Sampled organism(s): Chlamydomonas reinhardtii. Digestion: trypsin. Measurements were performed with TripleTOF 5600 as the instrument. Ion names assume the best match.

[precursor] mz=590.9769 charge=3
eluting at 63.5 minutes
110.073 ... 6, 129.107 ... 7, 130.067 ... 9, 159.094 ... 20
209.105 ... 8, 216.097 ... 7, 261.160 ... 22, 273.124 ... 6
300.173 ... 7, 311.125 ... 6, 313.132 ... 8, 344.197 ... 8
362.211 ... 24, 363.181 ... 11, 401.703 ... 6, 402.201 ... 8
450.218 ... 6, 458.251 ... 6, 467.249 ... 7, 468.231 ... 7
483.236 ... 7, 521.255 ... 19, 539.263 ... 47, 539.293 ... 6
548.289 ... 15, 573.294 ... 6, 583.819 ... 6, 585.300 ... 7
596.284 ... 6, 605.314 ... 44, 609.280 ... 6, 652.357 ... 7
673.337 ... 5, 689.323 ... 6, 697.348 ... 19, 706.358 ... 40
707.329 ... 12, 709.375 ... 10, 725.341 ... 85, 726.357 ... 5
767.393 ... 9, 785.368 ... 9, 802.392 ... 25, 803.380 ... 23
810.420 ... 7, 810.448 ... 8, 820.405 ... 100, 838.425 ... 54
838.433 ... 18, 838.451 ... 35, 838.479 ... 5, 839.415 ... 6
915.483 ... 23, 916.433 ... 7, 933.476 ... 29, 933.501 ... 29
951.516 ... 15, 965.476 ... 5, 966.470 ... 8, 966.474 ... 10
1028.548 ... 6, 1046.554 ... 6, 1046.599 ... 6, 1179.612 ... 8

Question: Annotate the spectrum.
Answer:
261.160  y3
362.211  y4
548.289  y5
605.314  y6
706.358  y7
820.405  y8
933.476  y9
467.249  y9(2+)
1046.554  y10
652.357  y12(2+)
209.105  b2
468.231  b5
539.263  b6
725.341  b7
363.181  b7(2+)
838.425  b8
951.516  b9
583.819  b11(2+)
344.197  y4-18
689.323  y7-17
802.392  y8-18
803.380  y8-17
401.703  y8-18(2+)
915.483  y9-18
458.251  y9-18(2+)
1028.548  y10-18
450.218  b5-18
521.255  b6-18
707.329  b7-18
933.501  b9-18
697.348  a7
585.300  prec-17(3+)
273.124  int. NTG
300.173  int. WL
110.073  imm(H)
159.094  imm(W)

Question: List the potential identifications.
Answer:
#1 AHGTTAWLINTGWTGGK | 99%

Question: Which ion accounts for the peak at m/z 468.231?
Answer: m/z 468.231 represents b5, namely the first 5 residues (AHGTT), charge 1+.

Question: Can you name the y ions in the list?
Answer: y3, y4, y5, y6, y7, y8, y9, y10 and y12.